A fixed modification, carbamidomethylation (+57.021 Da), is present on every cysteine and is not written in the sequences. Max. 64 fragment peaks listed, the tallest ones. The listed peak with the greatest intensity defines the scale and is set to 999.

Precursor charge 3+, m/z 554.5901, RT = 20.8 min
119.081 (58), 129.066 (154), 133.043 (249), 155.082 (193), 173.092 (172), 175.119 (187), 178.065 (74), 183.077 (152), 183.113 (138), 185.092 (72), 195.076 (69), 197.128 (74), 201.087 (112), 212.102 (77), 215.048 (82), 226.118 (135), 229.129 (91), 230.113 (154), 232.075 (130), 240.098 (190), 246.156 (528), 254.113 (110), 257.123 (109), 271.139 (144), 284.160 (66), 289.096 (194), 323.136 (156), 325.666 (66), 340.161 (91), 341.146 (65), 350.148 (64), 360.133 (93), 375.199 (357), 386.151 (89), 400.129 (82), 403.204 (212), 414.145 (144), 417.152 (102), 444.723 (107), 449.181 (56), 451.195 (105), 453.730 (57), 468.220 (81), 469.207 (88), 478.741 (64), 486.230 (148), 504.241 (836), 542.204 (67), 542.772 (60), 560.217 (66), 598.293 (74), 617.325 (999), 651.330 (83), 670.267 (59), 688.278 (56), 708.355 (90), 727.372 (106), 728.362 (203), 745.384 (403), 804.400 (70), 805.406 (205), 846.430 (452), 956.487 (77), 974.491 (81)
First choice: EAACQQQTQIEEAR, almost certain
PTMs: only the fixed ones | Chemical formula: C65H108N22O27S | Monoisotopic mass: 1660.7475 Da | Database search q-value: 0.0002 | Neutral mass: 1660.748 Da | Stretches of unproven order: E1-A2, A3-Q5
Identified fragments:
119.081 58 unassigned
129.066 154 unassigned
133.043 249 C(cam) immonium
155.082 193 unassigned
173.092 172 a2
175.119 187 y1
178.065 74 unassigned
183.077 152 b2-H2O
183.113 138 unassigned
185.092 72 unassigned
195.076 69 unassigned
197.128 74 unassigned
201.087 112 b2
212.102 77 internal-QT-H2O
215.048 82 unassigned
226.118 135 unassigned
229.129 91 y2-NH3
230.113 154 internal-QT
232.075 130 internal-AC
240.098 190 unassigned
246.156 528 y2
254.113 110 b3-H2O
257.123 109 internal-QQ
271.139 144 unassigned
284.160 66 unassigned
289.096 194 internal-CQ
323.136 156 unassigned
325.666 66 unassigned
340.161 91 unassigned
341.146 65 unassigned
350.148 64 unassigned
360.133 93 internal-ACQ
375.199 357 y3
386.151 89 unassigned
400.129 82 unassigned
403.204 212 unassigned
414.145 144 b4-H2O
417.152 102 internal-CQQ
444.723 107 unassigned
449.181 56 unassigned
451.195 105 unassigned
453.730 57 unassigned
468.220 81 unassigned
469.207 88 unassigned
478.741 64 y8-H2O 2+
486.230 148 y4-H2O
504.241 836 y4
542.204 67 b5-H2O
542.772 60 y9-H2O 2+
560.217 66 b5
598.293 74 unassigned
617.325 999 y5
651.330 83 unassigned
670.267 59 b6-H2O
688.278 56 b6
708.355 90 unassigned
727.372 106 y6-H2O
728.362 203 y6-NH3
745.384 403 y6
804.400 70 unassigned
805.406 205 unassigned
846.430 452 y7
956.487 77 y8-H2O
974.491 81 y8

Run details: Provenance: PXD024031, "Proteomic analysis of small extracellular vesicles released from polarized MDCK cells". Taxon: Canis lupus familiaris. The sample: strain: MDCK; material: small extracellular vesicles (100,000 g pellet) from conditioned medium; medium: culture medium without fetal bovine serum. Protease for the digest: trypsin. Recorded on Q Exactive.